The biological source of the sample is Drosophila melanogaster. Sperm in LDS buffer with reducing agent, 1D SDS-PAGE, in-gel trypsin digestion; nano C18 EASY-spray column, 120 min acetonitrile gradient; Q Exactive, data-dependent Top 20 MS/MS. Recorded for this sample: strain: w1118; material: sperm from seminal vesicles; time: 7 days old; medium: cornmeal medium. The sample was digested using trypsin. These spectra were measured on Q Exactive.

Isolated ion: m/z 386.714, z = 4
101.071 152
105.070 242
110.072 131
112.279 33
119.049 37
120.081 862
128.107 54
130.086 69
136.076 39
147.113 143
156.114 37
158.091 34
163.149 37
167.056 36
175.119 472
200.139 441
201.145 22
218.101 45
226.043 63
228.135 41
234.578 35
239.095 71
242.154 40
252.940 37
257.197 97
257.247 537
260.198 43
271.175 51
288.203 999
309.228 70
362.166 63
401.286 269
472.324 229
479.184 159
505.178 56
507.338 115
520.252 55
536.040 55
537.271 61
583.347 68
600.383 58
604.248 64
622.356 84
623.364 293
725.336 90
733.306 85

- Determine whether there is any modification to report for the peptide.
  None to report.

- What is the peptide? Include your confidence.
  NIDDHHVIQAIIR (confident, 99%)

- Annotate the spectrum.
  y1 (175.119), y2 (288.203), y3 (401.286), y3++ (201.145), y4 (472.324), y5 (600.383), b2 (228.135), y1-NH3 (158.091), y2-NH3 (271.175), a2 (200.139), internal-DDHH (505.178), imm Q (101.071), imm H (110.072)

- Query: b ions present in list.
  b2.

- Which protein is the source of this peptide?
  2-oxoglutarate dehydrogenase, mitochondrial (Ogdh2, Q95T35), residues 139 to 151.

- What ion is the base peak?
  Assignment for m/z 288.203: y2, i.e. the last 2 residues (IR), charge 1+.